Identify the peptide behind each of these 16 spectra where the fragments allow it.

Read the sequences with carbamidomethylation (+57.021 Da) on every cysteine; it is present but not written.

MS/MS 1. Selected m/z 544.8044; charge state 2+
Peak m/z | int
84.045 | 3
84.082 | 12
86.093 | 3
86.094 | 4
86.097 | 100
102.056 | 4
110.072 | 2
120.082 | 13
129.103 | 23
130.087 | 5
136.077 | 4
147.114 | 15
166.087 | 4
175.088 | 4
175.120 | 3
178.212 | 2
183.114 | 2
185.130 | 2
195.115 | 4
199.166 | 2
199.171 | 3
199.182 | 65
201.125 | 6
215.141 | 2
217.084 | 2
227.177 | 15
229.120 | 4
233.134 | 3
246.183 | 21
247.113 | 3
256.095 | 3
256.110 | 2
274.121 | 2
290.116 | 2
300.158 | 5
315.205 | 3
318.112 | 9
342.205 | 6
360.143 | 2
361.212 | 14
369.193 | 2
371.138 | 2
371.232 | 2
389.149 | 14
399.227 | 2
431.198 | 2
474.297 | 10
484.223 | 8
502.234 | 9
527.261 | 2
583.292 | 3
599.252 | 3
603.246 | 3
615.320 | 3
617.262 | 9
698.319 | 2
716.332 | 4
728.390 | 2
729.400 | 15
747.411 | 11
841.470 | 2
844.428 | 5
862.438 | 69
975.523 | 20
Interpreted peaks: 147.114 [y1 +K], 246.183 [y2 +V], 361.212 [y3 +D], 474.297 [y4 +I], 747.411 [y6 +W[+15.9949]A], 862.438 [y7 +D], 975.523 [y8 +L], 227.177 [b2 +LL], 342.205 [b3 +D], 615.320 [b5 +W[+15.9949]A], 129.103 [y1-H2O], 130.087 [y1-NH3], 729.400 [y6-H2O], 844.428 [y7-H2O], 199.182 [a2], 185.130 [internal-AI], 201.125 [internal-LD-CO], 229.120 [internal-LD], 274.121 [internal-W[+15.9949]A], 290.116 [internal-DW[+15.9949]-CO], 300.158 [internal-AID], 318.112 [internal-DW[+15.9949]], 389.149 [internal-DW[+15.9949]A], 399.227 [internal-AIDV], 431.198 [internal-LDW[+15.9949]], 502.234 [internal-LDW[+15.9949]A], 84.082 [imm. K-NH3], 86.097 [imm. L/I]
Leading candidate: LLDW[+15.9949]AIDVK (confidence 0.99)
Intensity explained: 79%; Backbone bonds with an ion: 7 of 8

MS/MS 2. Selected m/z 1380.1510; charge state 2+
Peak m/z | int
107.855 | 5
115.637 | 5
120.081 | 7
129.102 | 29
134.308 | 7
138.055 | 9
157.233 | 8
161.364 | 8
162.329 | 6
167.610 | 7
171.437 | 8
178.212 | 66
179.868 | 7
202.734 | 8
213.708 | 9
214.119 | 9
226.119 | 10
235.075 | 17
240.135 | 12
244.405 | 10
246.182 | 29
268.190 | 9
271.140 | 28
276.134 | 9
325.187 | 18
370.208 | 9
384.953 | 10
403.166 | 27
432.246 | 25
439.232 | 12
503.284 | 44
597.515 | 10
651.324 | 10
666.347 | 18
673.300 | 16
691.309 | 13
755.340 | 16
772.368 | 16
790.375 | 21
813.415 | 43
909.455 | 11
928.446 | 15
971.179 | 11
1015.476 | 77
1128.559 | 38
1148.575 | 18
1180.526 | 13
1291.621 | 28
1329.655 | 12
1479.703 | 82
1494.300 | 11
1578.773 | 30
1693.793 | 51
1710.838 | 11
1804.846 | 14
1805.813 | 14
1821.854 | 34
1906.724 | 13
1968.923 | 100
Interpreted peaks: 246.182 [y2 +KV], 432.246 [y4 +GE], 503.284 [y5 +A], 666.347 [y6 +Y], 813.415 [y7 +F], 928.446 [y8 +D], 1015.476 [y9 +S], 1128.559 [y10 +I], 1291.621 [y11 +Y], 1479.703 [y13 +TS], 1578.773 [y14 +V], 1693.793 [y15 +D], 1821.854 [y16 +Q], 1968.923 [y17 +F], 214.119 [b2 +VN], 271.140 [b3 +G], 370.208 [b4 +V], 691.309 [b7 +SM[+15.9949]S], 790.375 [b8 +V], 1180.526 [b11 +FQD], 1804.846 [y16-NH3], 439.232 [b5-H2O], 673.300 [b7-H2O], 772.368 [b8-H2O], 235.075 [internal-SM[+15.9949]], 276.134 [internal-FQ], 120.081 [imm. F]
Leading candidate: VNGVSM[+15.9949]SVFQDVTSYISDFYAGEKV via the M+1 peak (confidence 0.99)
Intensity explained: 66%; Backbone bonds with an ion: 18 of 24

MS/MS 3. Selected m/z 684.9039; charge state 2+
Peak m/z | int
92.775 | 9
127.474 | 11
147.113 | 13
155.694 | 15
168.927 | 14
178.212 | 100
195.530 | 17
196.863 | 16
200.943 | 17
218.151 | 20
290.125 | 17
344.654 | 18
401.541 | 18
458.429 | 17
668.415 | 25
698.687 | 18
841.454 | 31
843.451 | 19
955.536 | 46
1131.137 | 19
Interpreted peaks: no ion series assigned
Leading candidate: no reliable match

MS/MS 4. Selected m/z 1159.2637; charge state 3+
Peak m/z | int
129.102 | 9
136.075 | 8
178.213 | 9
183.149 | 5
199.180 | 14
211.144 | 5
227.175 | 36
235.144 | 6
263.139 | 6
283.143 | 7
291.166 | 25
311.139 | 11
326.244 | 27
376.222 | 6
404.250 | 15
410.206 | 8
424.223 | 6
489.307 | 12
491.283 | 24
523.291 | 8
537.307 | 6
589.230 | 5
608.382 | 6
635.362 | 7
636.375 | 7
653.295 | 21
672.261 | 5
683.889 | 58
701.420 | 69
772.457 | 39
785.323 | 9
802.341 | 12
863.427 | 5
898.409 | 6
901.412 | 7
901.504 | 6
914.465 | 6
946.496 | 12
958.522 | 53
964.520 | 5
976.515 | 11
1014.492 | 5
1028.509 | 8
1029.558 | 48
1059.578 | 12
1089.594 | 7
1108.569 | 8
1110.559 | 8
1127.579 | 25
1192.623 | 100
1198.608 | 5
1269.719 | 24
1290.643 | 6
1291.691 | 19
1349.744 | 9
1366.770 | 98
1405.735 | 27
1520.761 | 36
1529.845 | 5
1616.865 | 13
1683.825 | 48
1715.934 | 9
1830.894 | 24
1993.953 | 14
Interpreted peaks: no ion series assigned
Leading candidate: no reliable match

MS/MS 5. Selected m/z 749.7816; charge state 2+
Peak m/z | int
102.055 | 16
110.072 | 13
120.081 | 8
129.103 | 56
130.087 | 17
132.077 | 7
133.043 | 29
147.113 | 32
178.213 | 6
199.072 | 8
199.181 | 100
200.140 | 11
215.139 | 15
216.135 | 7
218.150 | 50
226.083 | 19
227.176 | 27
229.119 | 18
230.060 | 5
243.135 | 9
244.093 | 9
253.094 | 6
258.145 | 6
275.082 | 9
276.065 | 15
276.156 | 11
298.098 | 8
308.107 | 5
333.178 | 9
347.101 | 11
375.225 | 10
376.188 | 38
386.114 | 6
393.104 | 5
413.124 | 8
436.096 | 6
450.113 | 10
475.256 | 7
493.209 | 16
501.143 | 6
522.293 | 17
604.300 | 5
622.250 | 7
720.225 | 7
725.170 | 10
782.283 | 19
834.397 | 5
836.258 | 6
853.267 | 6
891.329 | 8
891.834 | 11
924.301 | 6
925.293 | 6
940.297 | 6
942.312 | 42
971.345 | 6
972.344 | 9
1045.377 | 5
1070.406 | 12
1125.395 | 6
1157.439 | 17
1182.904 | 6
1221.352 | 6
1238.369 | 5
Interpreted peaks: no ion series assigned
Leading candidate: unassigned

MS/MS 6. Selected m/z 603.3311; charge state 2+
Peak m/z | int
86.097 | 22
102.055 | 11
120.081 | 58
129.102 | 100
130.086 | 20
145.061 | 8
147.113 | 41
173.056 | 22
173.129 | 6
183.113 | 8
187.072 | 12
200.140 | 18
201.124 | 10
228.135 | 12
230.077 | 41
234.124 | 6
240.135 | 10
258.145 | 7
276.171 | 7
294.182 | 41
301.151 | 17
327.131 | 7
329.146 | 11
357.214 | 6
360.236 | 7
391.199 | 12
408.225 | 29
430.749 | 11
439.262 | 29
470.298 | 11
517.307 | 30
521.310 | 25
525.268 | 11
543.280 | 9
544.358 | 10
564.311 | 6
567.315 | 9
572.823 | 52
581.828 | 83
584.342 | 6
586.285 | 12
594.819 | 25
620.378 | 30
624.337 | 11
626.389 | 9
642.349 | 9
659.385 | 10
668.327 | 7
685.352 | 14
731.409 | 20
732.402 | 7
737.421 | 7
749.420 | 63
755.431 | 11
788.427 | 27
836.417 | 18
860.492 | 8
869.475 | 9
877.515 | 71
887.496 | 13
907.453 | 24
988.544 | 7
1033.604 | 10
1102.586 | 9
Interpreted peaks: 147.113 [y1 +K], 294.182 [y2 +F], 408.225 [y3 +N], 521.310 [y4 +L], 620.378 [y5 +V], 749.420 [y6 +E], 877.515 [y7 +K], 439.262 [y7^2], 1033.604 [y9 +GV], 517.307 [y9^2], 129.102 [y1-H2O], 130.086 [y1-NH3], 276.171 [y2-H2O], 391.199 [y3-NH3], 731.409 [y6-H2O], 860.492 [y7-NH3], 430.749 [y7-NH3^2], 200.140 [internal-LN-CO], 228.135 [internal-LN], 240.135 [internal-KE-H2O], 258.145 [internal-KE], 357.214 [internal-VKE], 470.298 [internal-KEVL], 86.097 [imm. L/I], 102.055 [imm. E], 120.081 [imm. F], 732.402 [y6-H2O 13C]
Leading candidate: [+42.0106]-EGVKEVLNFK via the M+1 peak (confidence 0.99)
Intensity explained: 56%; Backbone bonds with an ion: 8 of 9

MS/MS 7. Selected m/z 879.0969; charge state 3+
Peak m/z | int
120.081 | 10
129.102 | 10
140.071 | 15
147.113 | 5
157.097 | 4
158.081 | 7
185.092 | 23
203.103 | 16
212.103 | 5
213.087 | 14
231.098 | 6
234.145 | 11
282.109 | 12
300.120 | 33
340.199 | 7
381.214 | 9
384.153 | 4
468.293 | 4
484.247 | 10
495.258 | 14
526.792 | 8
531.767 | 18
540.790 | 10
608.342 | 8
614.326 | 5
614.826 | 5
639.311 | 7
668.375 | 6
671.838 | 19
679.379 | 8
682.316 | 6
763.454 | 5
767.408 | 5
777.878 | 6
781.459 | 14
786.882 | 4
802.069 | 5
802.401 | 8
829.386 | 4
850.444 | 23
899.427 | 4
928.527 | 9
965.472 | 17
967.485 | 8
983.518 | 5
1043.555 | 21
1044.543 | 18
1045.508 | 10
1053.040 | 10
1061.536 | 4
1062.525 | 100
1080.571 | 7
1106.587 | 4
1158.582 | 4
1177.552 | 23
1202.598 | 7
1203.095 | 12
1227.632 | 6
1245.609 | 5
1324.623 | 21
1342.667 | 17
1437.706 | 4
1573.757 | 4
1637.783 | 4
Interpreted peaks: no ion series assigned
Leading candidate: not identified

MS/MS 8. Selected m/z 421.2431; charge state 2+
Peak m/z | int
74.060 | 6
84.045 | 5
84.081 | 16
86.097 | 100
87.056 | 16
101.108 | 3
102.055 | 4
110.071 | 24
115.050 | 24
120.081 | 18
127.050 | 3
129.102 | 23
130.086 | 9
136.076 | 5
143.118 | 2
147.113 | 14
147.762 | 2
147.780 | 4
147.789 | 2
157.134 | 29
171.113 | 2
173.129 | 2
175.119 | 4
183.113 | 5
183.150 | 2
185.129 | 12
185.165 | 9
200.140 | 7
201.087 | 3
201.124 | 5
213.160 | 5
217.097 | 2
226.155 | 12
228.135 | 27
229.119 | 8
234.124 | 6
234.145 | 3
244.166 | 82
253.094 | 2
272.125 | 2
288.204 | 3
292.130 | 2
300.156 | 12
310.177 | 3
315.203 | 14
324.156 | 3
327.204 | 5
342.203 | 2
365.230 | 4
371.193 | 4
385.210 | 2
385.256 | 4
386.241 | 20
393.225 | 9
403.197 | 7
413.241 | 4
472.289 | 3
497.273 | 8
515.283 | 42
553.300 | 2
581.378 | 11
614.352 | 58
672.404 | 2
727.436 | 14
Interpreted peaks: 147.113 [y1 +K], 244.166 [y2 +P], 315.203 [y3 +A], 386.241 [y4 +A], 515.283 [y5 +E], 614.352 [y6 +V], 727.436 [y7 +L], 129.102 [y1-H2O], 130.086 [y1-NH3], 226.155 [y2-H2O], 497.273 [y5-H2O], 185.165 [internal-LV-CO], 201.087 [internal-EA], 201.124 [internal-VE-CO], 213.160 [internal-LV], 229.119 [internal-VE], 272.125 [internal-EAA], 300.156 [internal-VEA], 342.203 [internal-LVE], 371.193 [internal-VEAA], 413.241 [internal-LVEA], 84.045 [imm. E-H2O], 84.081 [imm. K-NH3], 86.097 [imm. L/I], 101.108 [imm. K], 102.055 [imm. E]
Leading candidate: [+42.0106]-ALVEAAPK via the M+1 peak (confidence 0.90)
Intensity explained: 64%; Backbone bonds with an ion: 7 of 7

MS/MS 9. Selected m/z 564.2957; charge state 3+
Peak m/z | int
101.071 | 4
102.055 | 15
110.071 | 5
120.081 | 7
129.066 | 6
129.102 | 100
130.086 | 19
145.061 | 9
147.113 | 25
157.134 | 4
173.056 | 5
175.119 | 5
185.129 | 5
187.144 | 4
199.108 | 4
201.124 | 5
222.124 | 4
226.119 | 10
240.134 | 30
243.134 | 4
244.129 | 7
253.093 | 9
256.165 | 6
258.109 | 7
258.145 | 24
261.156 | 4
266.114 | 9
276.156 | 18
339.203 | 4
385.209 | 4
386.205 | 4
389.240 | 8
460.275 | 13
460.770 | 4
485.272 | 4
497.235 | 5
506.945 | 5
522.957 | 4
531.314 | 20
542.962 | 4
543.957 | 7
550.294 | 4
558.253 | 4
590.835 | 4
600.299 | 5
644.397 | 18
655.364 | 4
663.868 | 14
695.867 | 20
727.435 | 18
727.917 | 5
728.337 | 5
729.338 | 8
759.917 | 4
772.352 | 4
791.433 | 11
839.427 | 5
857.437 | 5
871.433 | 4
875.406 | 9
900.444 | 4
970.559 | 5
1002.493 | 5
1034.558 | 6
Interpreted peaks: 147.113 [y1 +K], 276.156 [y2 +E], 389.240 [y3 +I], 460.275 [y4 +A], 531.314 [y5 +A], 644.397 [y6 +I], 791.433 [y7 +M[+15.9949]], 1034.558 [y9 +DK], 695.867 [y13^2], 759.917 [y14^2 +K], 506.945 [y14^3], 129.102 [y1-H2O], 130.086 [y1-NH3], 258.145 [y2-H2O], 727.435 [y7-CH4SO], 970.559 [y9-CH4SO], 663.868 [y13-CH4SO^2], 727.917 [y14-CH4SO^2], 256.165 [internal-IAA], 258.109 [internal-GAE], 385.209 [internal-AAIE], 386.205 [internal-KGAE], 102.055 [imm. E]
Leading candidate: [+42.0106]-EKGAEVDKM[+15.9949]IAAIEK via the M+1 peak (confidence 0.99)
Intensity explained: 61%; Backbone bonds with an ion: 10 of 14

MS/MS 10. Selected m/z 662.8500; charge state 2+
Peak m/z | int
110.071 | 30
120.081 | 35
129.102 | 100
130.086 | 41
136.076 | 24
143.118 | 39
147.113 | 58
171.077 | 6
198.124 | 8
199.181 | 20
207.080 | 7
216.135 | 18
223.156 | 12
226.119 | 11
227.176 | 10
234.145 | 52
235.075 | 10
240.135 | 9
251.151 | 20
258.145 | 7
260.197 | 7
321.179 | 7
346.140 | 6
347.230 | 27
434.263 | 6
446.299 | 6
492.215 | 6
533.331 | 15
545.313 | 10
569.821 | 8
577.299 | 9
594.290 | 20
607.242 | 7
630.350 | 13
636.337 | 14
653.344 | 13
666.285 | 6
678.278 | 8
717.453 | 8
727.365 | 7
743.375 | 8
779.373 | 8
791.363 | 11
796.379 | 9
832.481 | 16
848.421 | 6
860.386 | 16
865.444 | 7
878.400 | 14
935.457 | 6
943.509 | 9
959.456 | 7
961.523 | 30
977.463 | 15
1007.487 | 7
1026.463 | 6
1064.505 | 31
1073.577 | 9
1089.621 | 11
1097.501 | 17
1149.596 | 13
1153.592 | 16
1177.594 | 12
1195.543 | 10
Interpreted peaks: 147.113 [y1 +K], 234.145 [y2 +S], 347.230 [y3 +L], 446.299 [y4 +V], 533.331 [y5 +S], 717.453 [y7 +AL], 832.481 [y8 +D], 961.523 [y9 +E], 1089.621 [y10 +K], 545.313 [y10^2], 235.075 [b2 +M[+15.9949]S], 492.215 [b4 +KE], 607.242 [b5 +D], 678.278 [b6 +A], 791.363 [b7 +L], 878.400 [b8 +S], 977.463 [b9 +V], 129.102 [y1-H2O], 130.086 [y1-NH3], 216.135 [y2-H2O], 943.509 [y9-H2O], 171.077 [b2-CH4SO], 727.365 [b7-CH4SO], 860.386 [b8-H2O], 959.456 [b9-H2O], 207.080 [a2], 630.350 [precursor-CH4SO^2], 653.344 [precursor-H2O^2], 240.135 [internal-KE-H2O], 258.145 [internal-KE]
Leading candidate: M[+15.9949]SKEDALSVLSK via the M+1 peak (confidence 0.99)
Intensity explained: 55%; Backbone bonds with an ion: 10 of 11

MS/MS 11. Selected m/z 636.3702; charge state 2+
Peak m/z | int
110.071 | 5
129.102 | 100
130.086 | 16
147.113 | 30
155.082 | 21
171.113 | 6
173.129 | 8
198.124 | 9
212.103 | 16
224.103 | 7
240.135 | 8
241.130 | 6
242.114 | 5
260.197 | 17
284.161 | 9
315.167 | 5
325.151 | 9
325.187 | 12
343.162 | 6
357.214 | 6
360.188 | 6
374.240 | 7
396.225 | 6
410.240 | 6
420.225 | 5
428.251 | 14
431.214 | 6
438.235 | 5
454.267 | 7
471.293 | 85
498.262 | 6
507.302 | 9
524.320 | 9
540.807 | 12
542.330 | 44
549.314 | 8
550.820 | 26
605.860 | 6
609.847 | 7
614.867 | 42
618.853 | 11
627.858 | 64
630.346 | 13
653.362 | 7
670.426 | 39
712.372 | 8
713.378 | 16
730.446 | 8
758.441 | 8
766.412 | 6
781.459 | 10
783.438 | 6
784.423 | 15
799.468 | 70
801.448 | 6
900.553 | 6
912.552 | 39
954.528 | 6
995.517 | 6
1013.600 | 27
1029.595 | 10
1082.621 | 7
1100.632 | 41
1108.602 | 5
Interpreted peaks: no ion series assigned
Leading candidate: no reliable match

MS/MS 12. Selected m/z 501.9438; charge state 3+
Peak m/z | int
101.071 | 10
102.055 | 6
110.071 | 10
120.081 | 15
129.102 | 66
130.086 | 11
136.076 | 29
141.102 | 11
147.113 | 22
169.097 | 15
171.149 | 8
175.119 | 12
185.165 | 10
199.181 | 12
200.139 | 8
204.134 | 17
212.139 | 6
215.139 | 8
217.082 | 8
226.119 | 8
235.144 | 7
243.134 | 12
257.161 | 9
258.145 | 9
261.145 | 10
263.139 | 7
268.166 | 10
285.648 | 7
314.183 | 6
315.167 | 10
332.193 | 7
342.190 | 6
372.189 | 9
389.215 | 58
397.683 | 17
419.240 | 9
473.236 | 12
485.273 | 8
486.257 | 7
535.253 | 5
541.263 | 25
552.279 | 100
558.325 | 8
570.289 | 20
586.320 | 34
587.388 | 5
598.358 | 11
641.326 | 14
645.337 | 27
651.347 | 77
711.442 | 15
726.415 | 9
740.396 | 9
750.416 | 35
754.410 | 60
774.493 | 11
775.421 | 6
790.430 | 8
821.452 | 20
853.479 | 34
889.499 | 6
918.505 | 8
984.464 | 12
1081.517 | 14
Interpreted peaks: no ion series assigned
Leading candidate: no confident match

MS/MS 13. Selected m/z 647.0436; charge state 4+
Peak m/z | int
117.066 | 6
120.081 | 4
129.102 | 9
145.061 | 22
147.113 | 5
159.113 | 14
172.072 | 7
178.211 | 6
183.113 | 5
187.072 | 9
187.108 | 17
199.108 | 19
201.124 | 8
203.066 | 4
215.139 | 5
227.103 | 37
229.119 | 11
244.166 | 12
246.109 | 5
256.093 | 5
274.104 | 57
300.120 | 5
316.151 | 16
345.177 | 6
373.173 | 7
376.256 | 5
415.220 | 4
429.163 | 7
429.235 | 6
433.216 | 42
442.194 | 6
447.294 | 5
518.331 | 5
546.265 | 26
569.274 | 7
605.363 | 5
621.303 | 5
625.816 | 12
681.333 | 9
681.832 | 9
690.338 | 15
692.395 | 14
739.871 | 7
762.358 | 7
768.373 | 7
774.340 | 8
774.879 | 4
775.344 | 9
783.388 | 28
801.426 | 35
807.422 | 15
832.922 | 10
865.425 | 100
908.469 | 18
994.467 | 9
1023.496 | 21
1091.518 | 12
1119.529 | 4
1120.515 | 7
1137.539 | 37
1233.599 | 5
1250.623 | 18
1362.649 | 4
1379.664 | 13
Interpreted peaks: 147.113 [y1 +K], 376.256 [y3 +TK], 447.294 [y4 +A], 518.331 [y5 +A], 605.363 [y6 +S], 692.395 [y7 +S], 807.422 [y8 +D], 908.469 [y9 +T], 1023.496 [y10 +D], 1137.539 [y11 +N], 569.274 [y11^2], 1250.623 [y12 +L], 625.816 [y12^2], 1379.664 [y13 +E], 690.338 [y13^2], 739.871 [y14^2 +V], 783.388 [y15^2 +S], 832.922 [y16^2 +V], 129.102 [y1-H2O], 1119.529 [y11-H2O], 1120.515 [y11-NH3], 1233.599 [y12-NH3], 1362.649 [y13-NH3], 681.333 [y13-H2O^2], 774.879 [y15-NH3^2], 246.109 [internal-SSA], 316.151 [internal-EVS], 373.173 [internal-GEVS], 415.220 [internal-EVSV], 429.235 [internal-SVEL], 681.832 [y13-H2O^2 13C]
Leading candidate: [+42.0106]-NIS[+79.9663]KS[+79.9663]GEVSVELNDTDSSAATKK via the M+3 peak (confidence 0.90)
Intensity explained: 38%; Backbone bonds with an ion: 15 of 22

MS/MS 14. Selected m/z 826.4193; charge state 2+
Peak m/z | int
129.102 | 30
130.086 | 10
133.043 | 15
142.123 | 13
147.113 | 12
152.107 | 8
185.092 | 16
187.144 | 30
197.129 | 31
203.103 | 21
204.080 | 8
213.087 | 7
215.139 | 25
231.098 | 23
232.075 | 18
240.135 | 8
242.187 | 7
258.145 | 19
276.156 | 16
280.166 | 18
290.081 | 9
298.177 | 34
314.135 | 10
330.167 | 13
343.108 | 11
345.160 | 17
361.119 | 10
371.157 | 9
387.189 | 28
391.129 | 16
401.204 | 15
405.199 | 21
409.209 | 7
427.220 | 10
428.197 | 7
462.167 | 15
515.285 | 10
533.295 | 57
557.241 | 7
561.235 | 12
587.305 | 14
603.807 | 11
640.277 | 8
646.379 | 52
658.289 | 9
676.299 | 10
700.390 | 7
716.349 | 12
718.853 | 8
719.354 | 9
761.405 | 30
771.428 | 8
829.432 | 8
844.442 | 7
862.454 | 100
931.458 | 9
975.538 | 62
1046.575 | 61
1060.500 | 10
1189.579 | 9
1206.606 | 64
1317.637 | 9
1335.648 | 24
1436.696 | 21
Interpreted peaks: 147.113 [y1 +K], 276.156 [y2 +E], 405.199 [y3 +E], 533.295 [y4 +K], 646.379 [y5 +I], 761.405 [y6 +D], 862.454 [y7 +T], 975.538 [y8 +I], 1046.575 [y9 +A], 1206.606 [y10 +C], 603.807 [y10^2], 1335.648 [y11 +E], 1436.696 [y12 +T], 718.853 [y12^2], 215.139 [b2 +LT], 676.299 [b6], 129.102 [y1-H2O], 130.086 [y1-NH3], 258.145 [y2-H2O], 387.189 [y3-H2O], 515.285 [y4-H2O], 844.442 [y7-H2O], 1189.579 [y10-NH3], 1317.637 [y11-H2O], 197.129 [b2-H2O], 298.177 [b3-H2O], 427.220 [b4-H2O], 658.289 [b6-H2O], 187.144 [a2], 185.092 [internal-TT-H2O], 203.103 [internal-TT], 204.080 [internal-CA-CO], 213.087 [internal-TE-H2O], 231.098 [internal-TE], 232.075 [internal-CA], 242.187 [internal-IK], 290.081 [internal-EC], 330.167 [internal-ITD], 343.108 [internal-ECA-H2O], 345.160 [internal-CAI], 361.119 [internal-ECA], 391.129 [internal-TEC], 401.204 [internal-AITD], 462.167 [internal-TECA], 133.043 [imm. C(cam)], 719.354 [y12^2 13C]
Leading candidate: LTTECAITDIKEEK via the M+1 peak (confidence 0.99)
Intensity explained: 86%; Backbone bonds with an ion: 12 of 13

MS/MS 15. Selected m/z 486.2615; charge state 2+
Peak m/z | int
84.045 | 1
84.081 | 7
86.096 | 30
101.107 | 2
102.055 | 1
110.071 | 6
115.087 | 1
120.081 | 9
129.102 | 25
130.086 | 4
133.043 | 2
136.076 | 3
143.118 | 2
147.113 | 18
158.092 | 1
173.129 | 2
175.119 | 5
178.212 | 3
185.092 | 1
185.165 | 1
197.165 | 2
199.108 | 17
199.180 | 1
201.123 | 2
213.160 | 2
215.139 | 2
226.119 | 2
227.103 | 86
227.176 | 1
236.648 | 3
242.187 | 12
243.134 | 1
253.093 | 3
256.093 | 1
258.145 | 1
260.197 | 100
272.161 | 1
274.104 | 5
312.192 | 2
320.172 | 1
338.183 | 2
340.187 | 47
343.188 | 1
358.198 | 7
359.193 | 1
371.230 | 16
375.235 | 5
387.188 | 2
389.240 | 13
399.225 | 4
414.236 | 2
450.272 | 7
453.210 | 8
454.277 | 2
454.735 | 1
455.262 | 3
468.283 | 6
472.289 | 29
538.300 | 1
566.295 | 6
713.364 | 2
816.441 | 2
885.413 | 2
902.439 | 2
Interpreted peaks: no ion series assigned
Leading candidate: no confident match

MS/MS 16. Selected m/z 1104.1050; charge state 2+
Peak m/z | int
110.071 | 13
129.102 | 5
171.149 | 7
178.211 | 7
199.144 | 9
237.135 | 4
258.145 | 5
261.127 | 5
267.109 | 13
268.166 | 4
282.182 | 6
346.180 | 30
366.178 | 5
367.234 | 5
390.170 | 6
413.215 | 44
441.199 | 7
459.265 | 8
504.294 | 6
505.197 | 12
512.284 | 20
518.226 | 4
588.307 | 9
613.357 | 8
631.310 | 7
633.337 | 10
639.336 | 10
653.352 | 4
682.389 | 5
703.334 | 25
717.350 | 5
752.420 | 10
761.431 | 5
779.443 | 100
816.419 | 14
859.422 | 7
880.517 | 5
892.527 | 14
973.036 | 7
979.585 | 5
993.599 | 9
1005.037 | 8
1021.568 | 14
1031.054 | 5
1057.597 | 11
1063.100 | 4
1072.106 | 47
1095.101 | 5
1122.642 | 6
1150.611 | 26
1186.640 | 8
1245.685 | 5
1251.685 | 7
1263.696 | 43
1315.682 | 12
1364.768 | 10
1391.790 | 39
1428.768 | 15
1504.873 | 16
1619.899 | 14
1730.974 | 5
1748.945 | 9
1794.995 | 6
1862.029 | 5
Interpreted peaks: 413.215 [y3 +HEK], 512.284 [y4 +V], 682.389 [y6 +GI], 779.443 [y7 +P], 892.527 [y8 +I], 1021.568 [y9 +E], 1150.611 [y10 +E], 1263.696 [y11 +L], 1391.790 [y12 +K], 1504.873 [y13 +I], 1619.899 [y14 +D], 1748.945 [y15 +E], 1862.029 [y16 +L], 1005.037 [y17^2 +M[+15.9949]], 199.144 [b2 +VV], 346.180 [b3 +M[+15.9949]], 459.265 [b4 +L], 588.307 [b5 +E], 703.334 [b6 +D], 816.419 [b7 +I], 1057.597 [b9 +KL], 1186.640 [b10 +E], 1315.682 [b11 +E], 1428.768 [b12 +I], 1794.995 [b16], 1031.054 [b18^2 +HE], 129.102 [y1-H2O], 258.145 [y2-H2O], 761.431 [y7-H2O], 1245.685 [y11-H2O], 973.036 [y17-CH4SO^2], 282.182 [b3-CH4SO], 639.336 [b6-CH4SO], 752.420 [b7-CH4SO], 880.517 [b8-CH4SO], 993.599 [b9-CH4SO], 1122.642 [b10-CH4SO], 1251.685 [b11-CH4SO], 1364.768 [b12-CH4SO], 1730.974 [b16-CH4SO], 171.149 [a2], 1072.106 [precursor-CH4SO^2], 1095.101 [precursor-H2O^2], 237.135 [internal-VH], 261.127 [internal-M[+15.9949]L], 267.109 [internal-HE], 268.166 [internal-IPG], 366.178 [internal-VHE], 367.234 [internal-PGIV], 390.170 [internal-M[+15.9949]LE], 504.294 [internal-PGIVH], 505.197 [internal-M[+15.9949]LED], 633.337 [internal-PGIVHE], 110.071 [imm. H]
Leading candidate: VVM[+15.9949]LEDIKLEEIPGIVHEK (confidence 0.99)
Intensity explained: 93%; Backbone bonds with an ion: 15 of 18

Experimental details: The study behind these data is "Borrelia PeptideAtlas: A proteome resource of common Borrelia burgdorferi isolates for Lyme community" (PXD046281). Source organism: Borreliella burgdorferi. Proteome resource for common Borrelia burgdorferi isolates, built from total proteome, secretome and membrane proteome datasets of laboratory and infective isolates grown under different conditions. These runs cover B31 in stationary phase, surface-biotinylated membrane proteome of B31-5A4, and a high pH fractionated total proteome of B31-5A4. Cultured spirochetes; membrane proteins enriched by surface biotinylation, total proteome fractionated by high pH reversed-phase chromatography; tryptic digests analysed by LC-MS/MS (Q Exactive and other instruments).